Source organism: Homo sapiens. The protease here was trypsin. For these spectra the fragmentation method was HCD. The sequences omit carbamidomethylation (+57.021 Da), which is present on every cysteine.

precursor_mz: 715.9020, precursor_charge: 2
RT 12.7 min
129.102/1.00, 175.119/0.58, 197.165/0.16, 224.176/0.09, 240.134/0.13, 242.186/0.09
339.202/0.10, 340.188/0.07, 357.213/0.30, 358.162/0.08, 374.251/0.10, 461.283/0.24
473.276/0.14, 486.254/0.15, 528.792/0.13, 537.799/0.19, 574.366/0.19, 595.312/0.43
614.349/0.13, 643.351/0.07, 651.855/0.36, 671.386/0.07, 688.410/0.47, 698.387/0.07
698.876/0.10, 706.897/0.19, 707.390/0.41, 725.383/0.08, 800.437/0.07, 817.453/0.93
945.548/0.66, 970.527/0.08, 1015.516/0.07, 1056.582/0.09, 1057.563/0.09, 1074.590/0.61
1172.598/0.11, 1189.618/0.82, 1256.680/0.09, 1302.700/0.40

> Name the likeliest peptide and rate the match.
KLDEKENLSAKR, secure, 99%

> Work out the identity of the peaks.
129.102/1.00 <n/a>, 175.119/0.58 <y1>, 197.165/0.16 <n/a>, 224.176/0.09 <b2-H2O>, 240.134/0.13 <n/a>, 242.186/0.09 <b2>
339.202/0.10 <b3-H2O>, 340.188/0.07 <b3-NH3>, 357.213/0.30 <b3>, 358.162/0.08 <LDE internal>, 374.251/0.10 <y3>, 461.283/0.24 <y4>
473.276/0.14 <y8++>, 486.254/0.15 <b4>, 528.792/0.13 <y9-H2O++>, 537.799/0.19 <y9++>, 574.366/0.19 <y5>, 595.312/0.43 <y10++>
614.349/0.13 <b5>, 643.351/0.07 <n/a>, 651.855/0.36 <y11++>, 671.386/0.07 <y6-NH3>, 688.410/0.47 <y6>, 698.387/0.07 <n/a>
698.876/0.10 <n/a>, 706.897/0.19 <precursor-H2O++>, 707.390/0.41 <precursor-NH3++>, 725.383/0.08 <b6-H2O>, 800.437/0.07 <n/a>, 817.453/0.93 <y7>
945.548/0.66 <y8>, 970.527/0.08 <b8>, 1015.516/0.07 <n/a>, 1056.582/0.09 <y9-H2O>, 1057.563/0.09 <n/a>, 1074.590/0.61 <y9>
1172.598/0.11 <y10-NH3>, 1189.618/0.82 <y10>, 1256.680/0.09 <b11>, 1302.700/0.40 <y11>